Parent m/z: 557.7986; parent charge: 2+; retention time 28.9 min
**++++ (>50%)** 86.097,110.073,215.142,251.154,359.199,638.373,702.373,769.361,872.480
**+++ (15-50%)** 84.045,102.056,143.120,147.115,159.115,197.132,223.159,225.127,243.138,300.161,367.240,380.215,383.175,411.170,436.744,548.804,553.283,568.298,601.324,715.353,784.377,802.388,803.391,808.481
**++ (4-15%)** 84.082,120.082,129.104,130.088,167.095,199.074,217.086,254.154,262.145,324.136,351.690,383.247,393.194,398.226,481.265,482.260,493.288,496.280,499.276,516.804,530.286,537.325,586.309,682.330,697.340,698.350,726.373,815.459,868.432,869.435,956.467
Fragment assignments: 147.115 is y1 +K, 383.247 is y3 +HV, 530.286 is y4 +M[+15.9949], 601.324 is y5 +A, 702.373 is y6 +T, 351.690 is y6^2, 815.459 is y7 +I, 872.480 is y8 +G, 436.744 is y8^2, 493.288 is y9^2 +L, 243.138 is b2 +EL, 300.161 is b3 +G, 869.435 is b8, 129.104 is y1-18, 130.088 is y1-17, 537.325 is y5-64, 638.373 is y6-64, 808.481 is y8-64, 225.127 is b2-18, 496.280 is b5-18, 102.056 is a1, 215.142 is a2, 548.804 is precursor-18^2, 84.045 is Imm-E-18, 84.082 is Imm-K-17, 86.097 is Imm-L/I, 110.073 is Imm-H
ID: ELGITAM[+15.9949]HVK (very high)
PTMs: oxidation on M7
Formula: C48H83N13O15S
Matched intensity: 52%
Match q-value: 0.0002
Measured neutral mass: 1113.583 Da
Residues the ladder does not order: none

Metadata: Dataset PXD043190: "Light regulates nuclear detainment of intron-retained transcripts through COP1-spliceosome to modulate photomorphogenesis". This sample is of Arabidopsis thaliana origin. Recorded for this sample: genotype: DCS3 overexpression (HA tag); treatment: immunoprecipitation bait DCS3 (HA tag). Proteins were proteolysed with trypsin. The mass spectrometer used was Orbitrap Fusion, with HCD as the fragmentation method.